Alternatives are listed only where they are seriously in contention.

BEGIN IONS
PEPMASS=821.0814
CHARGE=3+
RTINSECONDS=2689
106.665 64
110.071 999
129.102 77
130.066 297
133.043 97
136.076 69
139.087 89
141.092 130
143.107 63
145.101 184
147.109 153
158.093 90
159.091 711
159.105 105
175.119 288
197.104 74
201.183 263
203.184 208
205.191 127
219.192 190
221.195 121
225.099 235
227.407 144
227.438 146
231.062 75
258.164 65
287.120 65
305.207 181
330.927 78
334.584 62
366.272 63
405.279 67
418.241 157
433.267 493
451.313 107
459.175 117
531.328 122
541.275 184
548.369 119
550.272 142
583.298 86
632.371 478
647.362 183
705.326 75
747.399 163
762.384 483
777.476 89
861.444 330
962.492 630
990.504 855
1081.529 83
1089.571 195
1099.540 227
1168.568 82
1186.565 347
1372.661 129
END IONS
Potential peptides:
  (+304.21)-QVDDLDVWSHTNDTIGSVR (prob. 99%)
Modified residues: an iTRAQ 8-plex tag on the N-terminus | Formula: C98[13C]7H165N30[15N]O37 | Intensity explained: 69% | Protein: ubiquitinyl hydrolase 1 (USP9X, A0A452FL98) | Order not fixed by the main ion series: V2-D3, L5-D6, G16-V18
Fragment annotation:
mz,ion
175.119,y1 +R
418.241,y4 +GSV
531.328,y5 +I
632.371,y6 +T
747.399,y7 +D
861.444,y8 +N
962.492,y9 +T
1099.540,y10 +H
550.272,y10^2
1186.565,y11 +S
1372.661,y12 +W
433.267,b1 +(+304.21)-Q
647.362,b3 +VD
762.384,b4 +D
990.504,b6 +LD
1089.571,b7 +V
158.093,y1-NH3
1081.529,y10-H2O
541.275,y10-H2O^2
1168.568,y11-H2O
405.279,a1
197.104,int(SH-CO)
225.099,int(SH)
231.062,int(DD)
459.175,int(DDLD)
110.071,H immonium
159.091,W immonium

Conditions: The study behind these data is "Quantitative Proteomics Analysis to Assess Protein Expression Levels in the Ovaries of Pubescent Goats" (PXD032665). Sample organism: Capra hircus. Conditions of this sample: strain: Anhui white goat; material: ovary; itraq mix: prepubertal and pubertal ovaries. Digestion protease: trypsin. The instrument in this experiment was Q Exactive HF.